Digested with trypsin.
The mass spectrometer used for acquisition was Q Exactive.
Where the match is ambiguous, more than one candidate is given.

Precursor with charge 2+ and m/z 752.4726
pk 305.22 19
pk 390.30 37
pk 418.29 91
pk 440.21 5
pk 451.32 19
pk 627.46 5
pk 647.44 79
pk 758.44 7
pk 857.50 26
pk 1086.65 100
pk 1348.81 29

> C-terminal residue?
Lysine (K)

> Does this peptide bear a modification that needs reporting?
Yes, report a TMTpro tag on the N-terminus and a TMTpro tag on K8.

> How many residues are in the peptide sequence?
Length: 8 residues.

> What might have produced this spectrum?
#1 [+304.2071]-IPENVPVK[+304.2071] 99%

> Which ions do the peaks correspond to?
intact tag: 305.22
a1: 390.30
int PENV: 440.21
y1: 451.32
y3: 647.44
b4: 758.44
b5: 857.50
y7: 1086.65

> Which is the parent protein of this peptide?
Charged multivesicular body protein 6 (CHMP6, Q96FZ7), residues 182 to 189.

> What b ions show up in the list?
b4 and b5.

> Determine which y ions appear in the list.
y1, y3 and y7.